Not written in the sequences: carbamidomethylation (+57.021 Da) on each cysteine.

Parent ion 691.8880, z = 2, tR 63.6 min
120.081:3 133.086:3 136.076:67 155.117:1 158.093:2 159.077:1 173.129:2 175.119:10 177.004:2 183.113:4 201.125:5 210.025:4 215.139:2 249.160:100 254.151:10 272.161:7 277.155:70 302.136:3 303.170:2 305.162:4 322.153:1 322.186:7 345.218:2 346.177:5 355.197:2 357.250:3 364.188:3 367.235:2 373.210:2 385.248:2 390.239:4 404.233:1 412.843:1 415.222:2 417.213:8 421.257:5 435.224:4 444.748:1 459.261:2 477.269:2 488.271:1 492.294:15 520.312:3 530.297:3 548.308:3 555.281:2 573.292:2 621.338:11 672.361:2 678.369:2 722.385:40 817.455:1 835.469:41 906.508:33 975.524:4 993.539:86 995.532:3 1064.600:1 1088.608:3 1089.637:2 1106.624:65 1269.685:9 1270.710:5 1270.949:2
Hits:
* IYLSALTEAVFR	99%
Elemental formula: C65H103N15O18; Theoretical neutral mass: 1381.7606 Da; Explained intensity: 93%; Bonds covered: 11 of 11; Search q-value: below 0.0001; From protein: PCI domain-containing protein (FUG_LOCUS562642, A0A2H3GXR5)
Ion assignments: 249.16: a2 | 993.54: y9 | 277.16: b2 | 136.08: immonium Y | 1106.62: y10 | 835.47: y7 | 722.39: y6 | 906.51: y8 | 492.29: y4 | 621.34: y5 | 175.12: y1 | 254.15: LSA-H2O internal | 1269.69: y11 | 272.16: LSA internal | 322.19: y2 | 346.18: YLS-H2O internal | 201.13: LS internal | 421.26: y3 | 975.52: y9-H2O | 390.24: b3 | 183.11: LS-H2O internal | 305.16: y2-NH3 | 435.22: YLSA internal | 364.19: YLS internal | 1088.61: y10-H2O | 530.30: b5-H2O | 302.14: TEA internal | 120.08: immonium F | 520.31: a5 | 548.31: b5 | 415.22: ALTE internal | 173.13: LS-CO internal | 215.14: LT internal | 459.26: b4-H2O | 385.25: LSAL internal | 158.09: y1-NH3 | 477.27: b4 | 373.21: SALT internal | 444.75: y8-H2O^2+ | 488.27: y9-H2O^2+ | 817.46: y7-H2O | 159.08: SA internal | 404.23: y3-NH3

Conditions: The sample analysed here came from Fusarium graminearum. Digested with trypsin. The instrument in this experiment was Q Exactive.